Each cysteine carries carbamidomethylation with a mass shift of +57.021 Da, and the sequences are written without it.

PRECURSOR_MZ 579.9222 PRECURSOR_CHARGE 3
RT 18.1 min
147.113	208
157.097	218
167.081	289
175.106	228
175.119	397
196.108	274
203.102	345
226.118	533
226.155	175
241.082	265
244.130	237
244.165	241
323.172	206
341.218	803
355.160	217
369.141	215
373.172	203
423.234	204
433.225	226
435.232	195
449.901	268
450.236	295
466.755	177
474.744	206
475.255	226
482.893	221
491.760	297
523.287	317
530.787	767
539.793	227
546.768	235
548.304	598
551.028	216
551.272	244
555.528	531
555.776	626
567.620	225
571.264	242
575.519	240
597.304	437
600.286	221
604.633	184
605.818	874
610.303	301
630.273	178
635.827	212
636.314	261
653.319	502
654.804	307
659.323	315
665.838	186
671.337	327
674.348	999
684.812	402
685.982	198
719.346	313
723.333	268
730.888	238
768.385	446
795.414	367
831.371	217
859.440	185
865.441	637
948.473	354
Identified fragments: {"y1 +K": 147.113, "y2 +P": 244.165, "y3 +P": 341.218, "y7": 671.337, "y8 +P": 768.385, "y9 +P": 865.441, "y9++": 433.225, "b2 +TT": 203.102, "y2-H2O": 226.155, "y7-H2O": 653.319, "y10-H3PO4": 948.473, "y10-H3PO4++": 474.744, "y14-H3PO4++": 719.346, "a2": 175.106}
Peptide candidates:
  TTPS[Phospho]PKT[Phospho]PPGSGEPPK (95%)
Matched intensity: 24%
Cleavages seen: 7 of 15
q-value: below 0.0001
Source protein: Microtubule-associated protein tau (Mapt, P10637)
Location: 467-482
Taxon: Mus musculus
Measured neutral mass: 1736.745 Da

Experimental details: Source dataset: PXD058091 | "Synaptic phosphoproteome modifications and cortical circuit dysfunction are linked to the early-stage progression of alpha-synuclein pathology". Origin (species): Mus musculus. Conditions of this sample: strain: C57; material: sensorimotor cortex homogenate; treatment: alpha-synuclein preformed fibrils; time: 3 months post-injection; extract: phosphopeptide enrichment (PolyMAC). Protease: trypsin. Spectra from Orbitrap Fusion Lumos, fragmentation method HCD.